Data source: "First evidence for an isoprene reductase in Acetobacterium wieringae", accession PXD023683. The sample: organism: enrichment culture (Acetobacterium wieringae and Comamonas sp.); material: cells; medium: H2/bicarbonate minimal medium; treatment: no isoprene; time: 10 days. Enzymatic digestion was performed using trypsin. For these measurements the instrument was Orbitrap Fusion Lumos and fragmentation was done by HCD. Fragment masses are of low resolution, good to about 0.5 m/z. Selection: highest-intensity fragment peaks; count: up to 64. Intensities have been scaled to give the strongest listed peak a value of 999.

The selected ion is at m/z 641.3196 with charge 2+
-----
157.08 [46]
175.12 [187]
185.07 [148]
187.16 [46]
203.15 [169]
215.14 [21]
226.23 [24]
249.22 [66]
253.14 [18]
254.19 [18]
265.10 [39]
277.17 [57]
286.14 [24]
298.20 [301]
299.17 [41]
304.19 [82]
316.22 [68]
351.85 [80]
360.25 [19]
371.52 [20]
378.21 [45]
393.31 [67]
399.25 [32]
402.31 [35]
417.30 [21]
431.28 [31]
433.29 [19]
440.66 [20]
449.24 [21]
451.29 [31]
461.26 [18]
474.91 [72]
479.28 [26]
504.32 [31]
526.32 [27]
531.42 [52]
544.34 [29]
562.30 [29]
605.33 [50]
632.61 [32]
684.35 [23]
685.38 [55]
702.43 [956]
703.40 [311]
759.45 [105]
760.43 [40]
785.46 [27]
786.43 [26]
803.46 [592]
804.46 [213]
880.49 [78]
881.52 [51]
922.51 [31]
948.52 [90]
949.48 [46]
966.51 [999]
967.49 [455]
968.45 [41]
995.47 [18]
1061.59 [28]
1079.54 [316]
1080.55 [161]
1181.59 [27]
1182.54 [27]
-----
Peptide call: TTIYTPTAEER
Conf.: 99%
Mods: none; Elemental formula: C55H88N14O21; Precursor error: -0.2 ppm; Intensity explained: 81%; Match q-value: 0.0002; Observed mass: 1280.625 Da; Residues whose order the peaks leave open: E10-R11
Interpreted peaks: 157.08 [y1-H2O] | 175.12 [y1 or a2] | 185.07 [b2-H2O] | 203.15 [b2] | 286.14 [y2-H2O] | 298.20 [b3-H2O] | 304.19 [y2] | 316.22 [b3] | 351.85 [y6++] | 402.31 [y7++] | 433.29 [y3] | 451.29 [a4] | 461.26 [b4-H2O] | 479.28 [b4] | 504.32 [y4] | 562.30 [b5-H2O] | 605.33 [y5] | 684.35 [y6-H2O] | 685.38 [y6-NH3] | 702.43 [y6] | 703.40 [y6 M+1] | 785.46 [y7-H2O] | 803.46 [y7] | 804.46 [y7 M+1] | 948.52 [y8-H2O] | 966.51 [y8] | 967.49 [y8 M+1] | 1061.59 [y9-H2O] | 1079.54 [y9] | 1080.55 [y9 M+1]